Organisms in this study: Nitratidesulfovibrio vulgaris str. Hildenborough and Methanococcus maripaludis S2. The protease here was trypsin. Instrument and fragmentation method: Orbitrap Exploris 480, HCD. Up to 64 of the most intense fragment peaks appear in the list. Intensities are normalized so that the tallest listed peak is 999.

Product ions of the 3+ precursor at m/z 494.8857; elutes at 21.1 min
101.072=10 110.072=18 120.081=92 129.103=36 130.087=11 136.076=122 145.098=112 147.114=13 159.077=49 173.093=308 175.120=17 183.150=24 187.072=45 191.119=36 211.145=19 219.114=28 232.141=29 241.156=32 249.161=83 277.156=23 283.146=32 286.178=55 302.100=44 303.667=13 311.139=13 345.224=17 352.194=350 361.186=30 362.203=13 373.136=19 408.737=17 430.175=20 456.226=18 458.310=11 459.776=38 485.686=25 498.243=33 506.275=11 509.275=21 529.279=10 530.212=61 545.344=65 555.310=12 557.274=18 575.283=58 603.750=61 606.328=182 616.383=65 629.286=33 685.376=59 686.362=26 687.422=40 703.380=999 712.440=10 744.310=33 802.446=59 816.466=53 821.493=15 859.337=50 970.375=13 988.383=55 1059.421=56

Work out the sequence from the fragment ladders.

Since the precursor at m/z 494.8857 has charge 3+, its neutral mass is 1481.635 Da.

y series (read from the C-terminus; start 19.018, water plus a proton):
y1 175.120: +156.102 = R
y2 232.141: +57.021 = G
y3 361.186: +129.045 = E
y4 498.243: +137.057 = H
y5 629.286: +131.043 = M
y6 744.310: +115.024 = D
y7 859.337: +115.027 = D
y8 988.383: +129.046 = E
y9 1059.421: +71.038 = A
The last y ion falls 423.22 short of MH+, which corresponds to a gap of unknown composition

What the steps support is (423.22 Da)AEDDMHEGR; they leave the rest open.

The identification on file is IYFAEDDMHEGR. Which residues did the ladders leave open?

IYF weighs 423.216, for the gap of 423.22.
Total: 1481.625 Da calculated, 1481.635 Da from the precursor.

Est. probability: 99%
Annotation:
110.072 imm H
120.081 imm F
136.076 imm Y
175.120 y1
232.141 y2
249.161 a2
277.156 b2
361.186 y3
430.175 y7++
485.686 y8-H2O++
498.243 y4
530.212 y9++
603.750 y10++
629.286 y5
744.310 y6
859.337 y7
970.375 y8-H2O
988.383 y8
1059.421 y9
Likely co-fragmented peptide: DADAASIIGR, charge 2, m/z 494.76; its peaks: b2 187.072, b3 302.100, y3 345.224, b4 373.136, y4 458.310, y5 545.344, y6 616.383, y7 687.422, y8 802.446